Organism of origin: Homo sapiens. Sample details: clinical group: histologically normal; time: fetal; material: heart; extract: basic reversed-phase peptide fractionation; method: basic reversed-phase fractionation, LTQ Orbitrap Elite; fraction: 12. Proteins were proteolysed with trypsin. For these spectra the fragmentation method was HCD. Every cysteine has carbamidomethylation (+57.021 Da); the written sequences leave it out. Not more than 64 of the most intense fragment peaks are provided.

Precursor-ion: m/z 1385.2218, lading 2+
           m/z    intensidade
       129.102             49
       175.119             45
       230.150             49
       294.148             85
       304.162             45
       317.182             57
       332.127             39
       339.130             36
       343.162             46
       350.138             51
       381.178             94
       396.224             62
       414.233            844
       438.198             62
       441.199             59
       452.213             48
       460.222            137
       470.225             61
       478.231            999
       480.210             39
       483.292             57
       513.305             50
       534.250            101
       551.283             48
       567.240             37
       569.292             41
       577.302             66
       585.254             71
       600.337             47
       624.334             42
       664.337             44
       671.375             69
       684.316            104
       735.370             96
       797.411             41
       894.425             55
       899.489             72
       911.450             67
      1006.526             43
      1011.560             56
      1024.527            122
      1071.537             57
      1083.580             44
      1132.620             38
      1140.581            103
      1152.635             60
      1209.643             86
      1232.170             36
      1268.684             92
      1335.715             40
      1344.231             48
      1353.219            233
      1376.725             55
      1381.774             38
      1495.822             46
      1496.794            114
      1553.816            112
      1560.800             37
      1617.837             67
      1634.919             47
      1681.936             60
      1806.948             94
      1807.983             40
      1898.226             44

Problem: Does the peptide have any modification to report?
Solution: Yes. Modification list: oxidation on M26.

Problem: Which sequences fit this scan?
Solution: VSGPDLDLNLKGPSLKGDLDASVPSM(ox)K
Match confidence: 0.99
Other candidates: nothing close

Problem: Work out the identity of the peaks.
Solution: 129.10 [y(1)-H2O+], 230.15 [y(2)-CH4SO+], 294.15 [y(2)+], 317.18 [y(3)-CH4SO+], 332.13 [int(PSM(ox))], 343.16 [int(DLN)], 381.18 [y(3)+], 414.23 [y(4)-CH4SO+], 438.20 [b(5)-H2O+], 441.20 [int(PDLD)], 460.22 [y(4)-H2O+], 478.23 [y(4)+], 483.29 [int(PSLKG)], 513.31 [y(5)-CH4SO+], 551.28 [b(6)-H2O+], 569.29 [b(6)+], 577.30 [y(5)+], 600.34 [y(6)-CH4SO+], 664.34 [y(6)+], 671.38 [y(7)-CH4SO+], 684.32 [b(7)+], 735.37 [y(7)+], 797.41 [b(8)+], 894.43 [b(9)-NH3+], 899.49 [y(9)-CH4SO+], 911.45 [b(9)+], 1006.53 [b(10)-H2O+], 1024.53 [b(10)+], 1071.54 [y(11)-CH4SO+], 1152.64 [b(11)+], 1209.64 [b(12)+], 1353.22 [p-CH4SO++], 1376.73 [y(13)+], 1496.79 [y(15)-CH4SO+], 1553.82 [y(16)-CH4SO+], 1560.80 [y(15)+], 1617.84 [y(16)+], 1634.92 [b(16)+], 1806.95 [b(18)+]

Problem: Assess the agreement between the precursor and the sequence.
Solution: From the calculated m/z, 1385.2206, an error of +0.9 ppm follows.

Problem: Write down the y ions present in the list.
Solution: y2, y3, y4, y5, y6, y7, y13, y15 and y16.

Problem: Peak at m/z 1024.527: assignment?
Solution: m/z 1024.527 is b(10)+: the first 10 residues (VSGPDLDLNL), charge 1+.